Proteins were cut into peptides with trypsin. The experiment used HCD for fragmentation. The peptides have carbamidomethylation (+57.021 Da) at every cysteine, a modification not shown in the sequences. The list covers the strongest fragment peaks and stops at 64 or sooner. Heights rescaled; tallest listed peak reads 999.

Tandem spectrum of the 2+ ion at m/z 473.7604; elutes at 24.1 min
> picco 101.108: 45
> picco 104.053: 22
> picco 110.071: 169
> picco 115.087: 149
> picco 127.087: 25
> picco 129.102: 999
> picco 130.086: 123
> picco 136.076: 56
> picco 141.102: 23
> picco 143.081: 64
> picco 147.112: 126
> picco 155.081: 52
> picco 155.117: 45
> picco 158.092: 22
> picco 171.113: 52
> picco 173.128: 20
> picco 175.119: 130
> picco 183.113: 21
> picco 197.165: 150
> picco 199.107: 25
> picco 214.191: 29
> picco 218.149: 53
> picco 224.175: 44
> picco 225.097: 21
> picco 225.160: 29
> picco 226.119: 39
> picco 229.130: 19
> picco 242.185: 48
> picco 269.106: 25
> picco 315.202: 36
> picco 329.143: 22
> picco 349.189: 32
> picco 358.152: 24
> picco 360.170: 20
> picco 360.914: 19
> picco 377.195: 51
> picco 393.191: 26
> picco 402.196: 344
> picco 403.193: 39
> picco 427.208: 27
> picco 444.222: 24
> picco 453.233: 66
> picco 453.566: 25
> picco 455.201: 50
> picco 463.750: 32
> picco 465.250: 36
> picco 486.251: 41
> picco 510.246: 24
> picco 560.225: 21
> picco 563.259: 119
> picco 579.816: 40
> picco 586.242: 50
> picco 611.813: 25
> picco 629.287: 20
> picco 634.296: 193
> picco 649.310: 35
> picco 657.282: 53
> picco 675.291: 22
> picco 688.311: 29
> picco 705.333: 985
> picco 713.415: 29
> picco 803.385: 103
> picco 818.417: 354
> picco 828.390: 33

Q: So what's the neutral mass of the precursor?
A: By the relation M = (m/z − 1.00728) × 2, M is 945.506 Da.

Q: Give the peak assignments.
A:
101.108,a1
104.053,M immonium
158.092,y1-NH3
175.119,y1
214.191,a2
224.175,b2-H2O
225.160,b2-NH3
229.130,y2-NH3
242.185,b2
329.143,internal AAGE
360.170,y3-NH3
377.195,y3
465.250,precursor-NH3++
563.259,y5
634.296,y6
688.311,y7-NH3
705.333,y7
818.417,y8

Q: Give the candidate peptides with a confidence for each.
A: KIAAGEMAR (confidence 99%)
Likely also present: AAPGYHMAK (2+, m/z 473.23): b2 143.081, y1 147.112, y2 218.149, y3 349.189, y4 486.251, y5 649.310, y7 803.385